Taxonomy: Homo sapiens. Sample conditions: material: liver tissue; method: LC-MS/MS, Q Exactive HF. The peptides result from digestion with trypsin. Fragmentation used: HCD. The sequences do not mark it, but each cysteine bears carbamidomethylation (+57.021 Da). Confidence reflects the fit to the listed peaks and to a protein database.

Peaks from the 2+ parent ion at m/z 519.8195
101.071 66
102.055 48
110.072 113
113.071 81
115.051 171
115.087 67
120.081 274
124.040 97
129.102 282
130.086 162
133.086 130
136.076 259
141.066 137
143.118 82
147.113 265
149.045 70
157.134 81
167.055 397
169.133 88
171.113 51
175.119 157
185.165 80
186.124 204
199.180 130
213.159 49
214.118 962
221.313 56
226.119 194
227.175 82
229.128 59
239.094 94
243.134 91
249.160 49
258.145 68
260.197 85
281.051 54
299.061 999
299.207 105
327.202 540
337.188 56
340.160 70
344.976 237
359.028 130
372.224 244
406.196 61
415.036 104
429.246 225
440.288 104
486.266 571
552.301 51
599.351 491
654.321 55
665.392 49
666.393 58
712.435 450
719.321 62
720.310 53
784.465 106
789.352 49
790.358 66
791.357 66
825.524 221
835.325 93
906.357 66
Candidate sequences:
#1 (+43.01)-AVILIGGPQK (99%)
Chemical formula: C47H83N13O13 | Error: +1.1 ppm | Protein: Mannose-1-phosphate guanylyltransferase regulatory subunit alpha (GMPPA, Q96IJ6) | Protein's organism: Homo sapiens | Neutral mass: 1037.624 Da
Ion assignments:
147.113 → y1
372.224 → y3
429.246 → y4
486.266 → y5
599.351 → y6
712.435 → y7
825.524 → y8
115.051 → b1
214.118 → b2
327.202 → b3
440.288 → b4
129.102 → y1-H2O
130.086 → y1-NH3
258.145 → y2-NH3
186.124 → a2
299.207 → a3
143.118 → internal IG-CO
171.113 → internal IG
185.165 → internal VI-CO
199.180 → internal IL-CO
213.159 → internal VI
226.119 → internal PQ
227.175 → internal IL
340.160 → internal GGPQ
101.071 → immonium Q